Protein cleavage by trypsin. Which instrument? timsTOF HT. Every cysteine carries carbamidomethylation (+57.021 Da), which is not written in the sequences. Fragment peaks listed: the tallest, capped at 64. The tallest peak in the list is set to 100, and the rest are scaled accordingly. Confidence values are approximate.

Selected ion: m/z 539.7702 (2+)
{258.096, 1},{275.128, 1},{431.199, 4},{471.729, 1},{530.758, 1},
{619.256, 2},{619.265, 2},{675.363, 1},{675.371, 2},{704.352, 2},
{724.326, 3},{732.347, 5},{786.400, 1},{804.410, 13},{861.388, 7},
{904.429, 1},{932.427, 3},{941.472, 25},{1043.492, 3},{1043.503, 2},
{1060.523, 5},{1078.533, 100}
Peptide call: HHETNLEAK 99%
Mods: none; Elemental formula: C45H71N15O16; Cleavages seen: 7 of 8; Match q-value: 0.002; Neutral mass: 1077.526 Da; Order taken from the database: T4-N5
Peak labels: b_2 at 275.128, b_7^2 at 431.199, precursor-18^2 at 530.758, b_5 at 619.256, y_6 at 675.363, a_6 at 704.352, b_6 at 732.347, y_7-18 at 786.400, y_7 at 804.410, b_7 at 861.388, a_8 at 904.429, b_8 at 932.427, y_8 at 941.472, precursor at 1078.533